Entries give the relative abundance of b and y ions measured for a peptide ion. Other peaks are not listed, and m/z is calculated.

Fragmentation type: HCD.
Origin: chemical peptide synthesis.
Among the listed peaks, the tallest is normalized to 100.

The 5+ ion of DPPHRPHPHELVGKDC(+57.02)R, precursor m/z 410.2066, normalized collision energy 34
175.119   26 = y1
213.087   9 = b2
225.592   1 = y3^2
245.459   1 = y6^3
289.639   9 = y4^2
318.150   35 = y5^2
326.168   1 = y8^3
335.150   100 = y2
367.684   27 = y6^2
371.854   11 = y9^3
404.205   41 = y10^3
424.226   14 = y7^2
450.177   50 = y3
488.748   13 = y8^2
534.276   6 = y13^3
557.277   24 = y9^2
578.271   11 = y4
579.962   24 = y14^3
605.803   16 = y10^2
612.313   4 = y15^3
635.293   64 = y5
734.361   18 = y6
735.373   7 = b13^2
847.445   7 = y7
976.488   6 = y8

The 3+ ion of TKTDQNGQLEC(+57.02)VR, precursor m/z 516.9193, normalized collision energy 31
175.119   21 = y1
217.613   2 = y3^2
230.150   19 = b2
274.187   10 = y2
287.645   1 = b5^2
331.198   4 = b3
338.676   7 = y5^2
344.667   2 = b6^2
373.177   18 = b7^2
402.705   1 = y6^2
434.218   55 = y3
437.207   5 = b8^2
446.225   8 = b4
488.237   1 = y8^2
493.749   1 = b9^2
558.270   2 = b10^2
563.261   100 = y4
574.283   8 = b5
676.345   93 = y5
688.326   7 = b6
724.352   1 = y12^2
745.348   9 = b7
804.403   11 = y6
861.425   7 = y7
873.406   14 = b8
975.468   2 = y8
986.490   2 = b9

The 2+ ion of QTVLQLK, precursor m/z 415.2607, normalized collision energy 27
147.113   46 = y1
230.114   6 = b2
251.173   2 = y4^2
260.197   40 = y2
300.708   16 = y5^2
388.255   42 = y3
442.266   2 = b4
501.340   100 = y4
600.408   67 = y5
683.409   2 = b6
701.456   14 = y6

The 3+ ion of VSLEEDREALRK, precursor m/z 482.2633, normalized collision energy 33
147.113   8 = y1
187.108   10 = b2
386.743   9 = y6^2
444.257   6 = y7^2
487.335   1 = y4
508.778   9 = y8^2
571.788   1 = b10^2
573.299   28 = y9^2
629.841   52 = y10^2
673.357   100 = y11^2

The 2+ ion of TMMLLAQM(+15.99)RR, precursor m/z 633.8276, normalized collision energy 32
175.119   73 = y1
233.095   100 = b2
331.220   9 = y2
339.179   5 = y5^2
364.136   76 = b3
477.220   32 = b4
517.784   13 = y8^2
583.304   7 = y9^2
590.304   16 = b5
606.314   94 = y4
661.341   17 = b6
677.351   10 = y5
790.435   7 = y6
903.519   4 = y7
1034.560   6 = y8
1092.536   6 = b9

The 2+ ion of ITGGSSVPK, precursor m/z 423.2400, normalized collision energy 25
147.113   5 = y1
215.139   33 = b2
244.166   29 = y2
366.698   7 = y8^2
517.298   3 = y5
574.320   8 = y6
602.314   2 = b7
631.341   100 = y7
699.367   1 = b8
732.389   88 = y8

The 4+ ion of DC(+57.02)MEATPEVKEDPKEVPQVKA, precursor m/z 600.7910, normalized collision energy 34
159.113   1 = y3^2
218.150   36 = y2
271.668   3 = y5^2
276.065   87 = b2
317.218   10 = y3
407.105   8 = b3
445.277   2 = y4
449.771   9 = y8^2
498.298   100 = y9^2
536.148   5 = b4
542.330   38 = y5
555.811   1 = y10^2
564.977   8 = y15^3
598.660   2 = y16^3
607.185   2 = b5
620.333   1 = y11^2
622.339   2 = y17^3
641.398   7 = y6
645.771   1 = b11^2
684.380   4 = y12^2
708.233   2 = b6
709.033   2 = y19^3
733.914   4 = y13^2
770.441   14 = y7
798.436   2 = y14^2
846.962   18 = y15^2
897.486   4 = y16^2
898.536   4 = y8
933.004   3 = y17^2
995.588   6 = y9
997.526   3 = y18^2

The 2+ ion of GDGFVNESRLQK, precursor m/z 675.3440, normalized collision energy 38
147.113   10 = y1
173.056   18 = b2
230.077   33 = b3
275.171   4 = y2
377.146   14 = b4
388.255   5 = y3
437.741   5 = y7^2
476.214   2 = b5
487.275   4 = y8^2
544.357   5 = y4
560.809   2 = y9^2
589.320   4 = y10^2
631.389   39 = y5
646.833   1 = y11^2
760.431   27 = y6
874.474   100 = y7
962.433   6 = b9
973.543   53 = y8
1075.517   2 = b10
1120.611   3 = y9
1177.632   3 = y10
1203.575   2 = b11

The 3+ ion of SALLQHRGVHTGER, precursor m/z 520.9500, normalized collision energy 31
159.076   17 = b2
175.119   7 = y1
272.160   23 = b3
300.148   5 = y5^2
361.183   2 = y3
378.193   1 = y7^2
385.245   3 = b4
403.735   2 = b7^2
432.246   2 = b8^2
456.244   10 = y8^2
462.231   8 = y4
481.780   4 = b9^2
513.303   1 = b5
524.773   38 = y9^2
550.310   4 = b10^2
588.803   70 = y10^2
599.290   8 = y5
629.344   1 = b12^2
645.345   100 = y11^2
650.362   1 = b6
693.865   6 = b13^2
698.358   1 = y6
701.887   77 = y12^2
737.405   6 = y13^2
755.379   4 = y7
962.553   2 = b9

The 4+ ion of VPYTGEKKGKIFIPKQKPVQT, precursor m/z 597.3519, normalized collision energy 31
120.066   14 = y1
197.128   17 = b2
248.124   6 = y2
360.192   3 = b3
444.245   8 = y4
463.277   24 = y8^2
487.954   3 = b13^3
538.003   4 = y14^3
572.340   5 = y5
580.701   4 = y15^3
642.723   9 = y17^3
648.387   2 = b17^3
674.885   3 = b12^2
676.405   37 = y18^3
680.738   10 = b18^3
700.399   10 = y6
713.761   7 = b19^3
730.760   55 = y19^3
731.427   56 = b13^2
742.453   9 = y13^2
763.111   100 = y20^3
806.501   11 = y14^2
828.494   4 = y7
925.547   28 = y8
1014.104   2 = y18^2
1020.604   4 = b18^2

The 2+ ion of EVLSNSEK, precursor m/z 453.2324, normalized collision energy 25
147.113   36 = y1
229.118   15 = b2
339.177   36 = y6^2
363.187   6 = y3
477.230   19 = y4
564.262   100 = y5
677.346   91 = y6

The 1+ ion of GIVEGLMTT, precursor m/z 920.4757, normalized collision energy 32
171.113   66 = b2
221.113   45 = y2
270.181   85 = b3
352.154   21 = y3
399.224   44 = b4
456.245   100 = b5
569.329   81 = b6
700.370   14 = b7
801.417   11 = b8

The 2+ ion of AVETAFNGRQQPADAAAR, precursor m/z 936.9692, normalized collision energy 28
175.119   11 = y1
388.230   100 = y4
570.797   2 = y11^2
619.309   3 = b6
671.347   10 = y7
778.876   2 = b15^2
787.395   28 = y15^2
799.406   2 = y8
814.395   2 = b16^2
927.464   6 = y9
1074.533   3 = b10
1202.591   6 = b11
1370.681   2 = b13
1485.708   53 = b14
1698.819   5 = b17